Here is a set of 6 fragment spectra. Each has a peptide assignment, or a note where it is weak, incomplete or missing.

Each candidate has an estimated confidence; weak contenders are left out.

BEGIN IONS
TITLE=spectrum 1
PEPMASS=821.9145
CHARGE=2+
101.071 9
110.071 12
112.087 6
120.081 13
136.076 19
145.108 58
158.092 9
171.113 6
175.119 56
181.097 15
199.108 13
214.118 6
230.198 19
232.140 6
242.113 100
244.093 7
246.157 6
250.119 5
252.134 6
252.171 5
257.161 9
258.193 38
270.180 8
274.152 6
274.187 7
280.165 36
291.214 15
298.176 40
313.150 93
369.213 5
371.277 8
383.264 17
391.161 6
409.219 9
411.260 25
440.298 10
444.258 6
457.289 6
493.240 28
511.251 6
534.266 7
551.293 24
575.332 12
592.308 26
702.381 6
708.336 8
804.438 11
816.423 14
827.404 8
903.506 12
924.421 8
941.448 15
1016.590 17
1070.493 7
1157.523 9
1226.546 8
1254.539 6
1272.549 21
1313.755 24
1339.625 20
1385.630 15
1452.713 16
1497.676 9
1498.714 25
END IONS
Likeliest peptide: [iTRAQ4plex]-LIS[Formyl]SENFENYVR (70%) or [iTRAQ4plex]-LISS[Formyl]ENFENYVR (15%)
Positional isomers that this scan does not fully resolve.
Precursor neutral mass: 1641.814 Da
Peak identities, taking the likeliest candidate: {"imm(R-NH3)": 112.09, "imm(F)": 120.08, "imm(Y)": 136.08, "whole tag": 145.11, "y1-NH3": 158.09, "y1": 175.12, "a1": 230.20, "y2-NH3": 257.16, "b1": 258.19, "y2": 274.19, "b2": 371.28, "internal ENF": 391.16, "y4-NH3": 534.27, "y4": 551.29, "b5": 702.38, "b6": 816.42, "y6": 827.40, "y7-NH3": 924.42, "y7": 941.45, "y8": 1070.49, "y9": 1157.52, "y10-H2O": 1254.54, "y10": 1272.55, "y11": 1385.63}

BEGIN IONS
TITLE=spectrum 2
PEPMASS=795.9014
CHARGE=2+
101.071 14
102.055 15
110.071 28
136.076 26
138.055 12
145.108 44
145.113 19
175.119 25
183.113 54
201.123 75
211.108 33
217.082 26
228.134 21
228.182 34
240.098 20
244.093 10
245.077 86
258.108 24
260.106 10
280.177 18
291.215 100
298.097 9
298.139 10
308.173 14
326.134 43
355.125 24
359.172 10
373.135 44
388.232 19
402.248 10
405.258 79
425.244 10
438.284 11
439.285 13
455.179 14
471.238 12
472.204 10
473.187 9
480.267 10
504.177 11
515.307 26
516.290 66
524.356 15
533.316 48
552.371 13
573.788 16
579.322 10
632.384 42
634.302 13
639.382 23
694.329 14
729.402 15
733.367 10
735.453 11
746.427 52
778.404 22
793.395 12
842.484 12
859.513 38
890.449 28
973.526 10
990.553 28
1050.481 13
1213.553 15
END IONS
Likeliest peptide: EVDEQMLNVQNK[iTRAQ4plex] (99%)
Modified residues: an iTRAQ 4-plex tag on K12 | Bonds covered: 8 of 11 | Precursor neutral mass: 1589.788 Da
Peak identities: {"imm(Q)": 101.07, "a1": 102.06, "whole tag": 145.11, "a2": 201.12, "b2-H2O": 211.11, "internal DE-CO": 217.08, "internal LN": 228.13, "internal EQ-H2O": 240.10, "internal DE": 245.08, "internal EQ": 258.11, "internal QM": 260.11, "y1": 291.22, "b3-H2O": 326.13, "internal DEQ-H2O": 355.13, "internal MLN": 359.17, "internal DEQ": 373.14, "y2-NH3": 388.23, "y2": 405.26, "b4-H2O": 455.18, "internal VDEQ": 472.20, "b4": 473.19, "internal DEQM": 504.18, "y3-H2O": 515.31, "y3-NH3": 516.29, "y3": 533.32, "y4": 632.38, "y5-NH3": 729.40, "y5": 746.43, "y6-NH3": 842.48, "y6": 859.51, "y7-NH3": 973.53, "y7": 990.55}

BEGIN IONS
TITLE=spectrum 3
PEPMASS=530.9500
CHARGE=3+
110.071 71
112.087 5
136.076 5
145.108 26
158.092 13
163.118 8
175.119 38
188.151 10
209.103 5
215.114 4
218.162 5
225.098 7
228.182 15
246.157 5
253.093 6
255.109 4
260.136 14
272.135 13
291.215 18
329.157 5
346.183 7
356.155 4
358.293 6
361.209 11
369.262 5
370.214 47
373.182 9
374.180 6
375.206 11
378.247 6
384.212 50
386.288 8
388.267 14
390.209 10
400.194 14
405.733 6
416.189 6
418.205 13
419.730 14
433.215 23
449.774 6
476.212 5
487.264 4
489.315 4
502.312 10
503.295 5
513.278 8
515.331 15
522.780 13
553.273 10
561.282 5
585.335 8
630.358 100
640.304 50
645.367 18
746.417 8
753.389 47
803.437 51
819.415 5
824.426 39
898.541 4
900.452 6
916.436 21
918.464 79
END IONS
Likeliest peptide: [iTRAQ4plex]-KIEDHAISYTNR (60%) or K[iTRAQ4plex]IEDHAISYTNR (40%)
Positional isomers that this scan does not fully resolve.
Precursor neutral mass: 1589.828 Da
Peak identities, taking the likeliest candidate: {"imm(H)": 110.07, "imm(R-NH3)": 112.09, "imm(Y)": 136.08, "whole tag": 145.11, "y1-NH3": 158.09, "y1": 175.12, "internal HA": 209.10, "internal DH-CO": 225.10, "internal DH": 253.09, "y2-NH3": 272.14, "a2": 358.29, "b2-NH3": 369.26, "y3-NH3": 373.18, "b5-H2O++": 375.21, "b5++": 384.21, "b2": 386.29, "y3": 390.21, "b6++": 419.73, "b3": 515.33, "y4": 553.27, "b4": 630.36, "y5": 640.30, "y6": 753.39, "y7": 824.43}

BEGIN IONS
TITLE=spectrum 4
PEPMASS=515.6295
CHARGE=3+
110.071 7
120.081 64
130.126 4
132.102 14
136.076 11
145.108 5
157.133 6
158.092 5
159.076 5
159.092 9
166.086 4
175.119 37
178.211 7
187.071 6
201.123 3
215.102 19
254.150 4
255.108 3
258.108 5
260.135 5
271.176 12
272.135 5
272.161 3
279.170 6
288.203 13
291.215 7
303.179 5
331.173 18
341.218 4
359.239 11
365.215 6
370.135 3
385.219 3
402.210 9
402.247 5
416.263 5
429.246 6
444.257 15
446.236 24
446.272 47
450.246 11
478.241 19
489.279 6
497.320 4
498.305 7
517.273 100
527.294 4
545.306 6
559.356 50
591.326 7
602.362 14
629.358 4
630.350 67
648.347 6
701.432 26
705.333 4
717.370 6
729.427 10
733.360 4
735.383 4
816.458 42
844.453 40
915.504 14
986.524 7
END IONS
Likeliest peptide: [iTRAQ4plex]-TGE[Methyl]AIVDAALSALR (90%)
Modified residues: an iTRAQ 4-plex tag on the N-terminus and methylation on E3 | Bonds covered: 10 of 13 | Precursor neutral mass: 1543.867 Da
Peak identities: {"whole tag": 145.11, "y1-NH3": 158.09, "internal SA": 159.08, "y1": 175.12, "internal DA": 187.07, "internal LS": 201.12, "internal E[Methyl]A": 215.10, "internal ALS-H2O": 254.15, "internal DAA": 258.11, "y2-NH3": 271.18, "internal ALS": 272.16, "y2": 288.20, "b2": 303.18, "y3": 359.24, "y4-NH3": 429.25, "b3": 446.24, "y4": 446.27, "a4": 489.28, "b4": 517.27, "y5": 559.36, "y7": 701.43, "b6": 729.43, "y8": 816.46, "b7": 844.45, "b9": 986.52}

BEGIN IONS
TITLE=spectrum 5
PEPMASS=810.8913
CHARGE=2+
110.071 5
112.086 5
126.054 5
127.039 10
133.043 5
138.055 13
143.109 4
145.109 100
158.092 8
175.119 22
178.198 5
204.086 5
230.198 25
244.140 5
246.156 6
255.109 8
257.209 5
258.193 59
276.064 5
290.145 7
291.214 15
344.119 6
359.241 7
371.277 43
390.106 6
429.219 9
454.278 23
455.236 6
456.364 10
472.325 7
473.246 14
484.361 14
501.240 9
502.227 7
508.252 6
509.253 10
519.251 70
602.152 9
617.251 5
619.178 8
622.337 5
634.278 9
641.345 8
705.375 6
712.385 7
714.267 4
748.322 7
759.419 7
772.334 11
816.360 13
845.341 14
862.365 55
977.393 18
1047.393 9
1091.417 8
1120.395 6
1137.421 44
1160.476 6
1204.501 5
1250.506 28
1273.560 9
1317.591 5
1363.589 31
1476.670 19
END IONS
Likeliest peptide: [iTRAQ4plex]-ILIC[Carbamidomethyl]DNNDQTS[Formyl]R (85%)
Modified residues: an iTRAQ 4-plex tag on the N-terminus, carbamidomethylation on C4 and formylation on S11 | Bonds covered: 10 of 11 | Precursor neutral mass: 1619.768 Da
Peak identities: {"imm(R-NH3)": 112.09, "imm(C(cam))": 133.04, "whole tag": 145.11, "y1-NH3": 158.09, "y1": 175.12, "a1": 230.20, "b1": 258.19, "internal C[Carbamidomethyl]D": 276.06, "y2": 290.15, "internal DNN": 344.12, "b2": 371.28, "internal C[Carbamidomethyl]DN": 390.11, "a3": 456.36, "b3": 484.36, "y4-H2O": 501.24, "y4-NH3": 502.23, "y4": 519.25, "y5-NH3": 617.25, "y5": 634.28, "y6": 748.32, "b5": 759.42, "y7-NH3": 845.34, "y7": 862.37, "y8": 977.39, "y9-NH3": 1120.40, "y9": 1137.42, "y10": 1250.51, "y11": 1363.59}

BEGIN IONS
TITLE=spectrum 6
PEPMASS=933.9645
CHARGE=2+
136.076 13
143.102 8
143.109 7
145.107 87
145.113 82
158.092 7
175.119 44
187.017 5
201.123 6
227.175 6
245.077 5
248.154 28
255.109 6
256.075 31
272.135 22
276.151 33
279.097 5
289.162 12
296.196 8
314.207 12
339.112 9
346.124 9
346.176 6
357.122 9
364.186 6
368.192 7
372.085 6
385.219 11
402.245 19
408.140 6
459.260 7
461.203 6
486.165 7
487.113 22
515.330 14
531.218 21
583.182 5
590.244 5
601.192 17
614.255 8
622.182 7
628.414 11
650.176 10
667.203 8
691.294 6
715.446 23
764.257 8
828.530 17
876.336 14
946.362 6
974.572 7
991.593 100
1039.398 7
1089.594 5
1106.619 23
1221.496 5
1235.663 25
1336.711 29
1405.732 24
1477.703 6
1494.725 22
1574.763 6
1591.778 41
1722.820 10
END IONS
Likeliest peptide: [iTRAQ4plex]-MP[Oxidation]C[Carbamidomethyl]T[Dehydrated]EDYLSLILNR (90%)
Modified residues: an iTRAQ 4-plex tag on the N-terminus, oxidation on P2, carbamidomethylation on C3 and dehydration on T4 | Bonds covered: 11 of 13 | Precursor neutral mass: 1865.914 Da
Peak identities: {"imm(Y)": 136.08, "y1-NH3": 158.09, "y1": 175.12, "internal LS": 201.12, "internal LI": 227.18, "internal ED": 245.08, "a1": 248.15, "y2-NH3": 272.14, "b1": 276.15, "internal DY": 279.10, "y2": 289.16, "internal LSL-H2O": 296.20, "internal LSL": 314.21, "internal P[Oxidation]C[Carbamidomethyl]T[Dehydrated]-H2O": 339.11, "internal YLS-H2O": 346.18, "internal P[Oxidation]C[Carbamidomethyl]T[Dehydrated]": 357.12, "internal YLS": 364.19, "y3-NH3": 385.22, "y3": 402.25, "internal EDY": 408.14, "internal P[Oxidation]C[Carbamidomethyl]T[Dehydrated]E": 486.17, "y4": 515.33, "b3-H2O": 531.22, "internal P[Oxidation]C[Carbamidomethyl]T[Dehydrated]ED": 601.19, "b4-H2O": 614.26, "y5": 628.41, "y6": 715.45, "internal P[Oxidation]C[Carbamidomethyl]T[Dehydrated]EDY": 764.26, "y7": 828.53, "b6": 876.34, "y8-NH3": 974.57, "y8": 991.59, "b7": 1039.40, "y9-NH3": 1089.59, "y9": 1106.62, "b9-H2O": 1221.50, "y10": 1235.66, "y13-NH3": 1574.76, "y13": 1591.78}

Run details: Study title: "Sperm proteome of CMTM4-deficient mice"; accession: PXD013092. The sample was obtained from Mus musculus. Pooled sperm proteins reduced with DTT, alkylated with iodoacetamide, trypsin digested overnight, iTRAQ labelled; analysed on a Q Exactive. The sample: material: sperm; itraq mix: Cmtm4 knockout and wild type. Enzymatic digestion was performed using trypsin. Instrument | Q Exactive.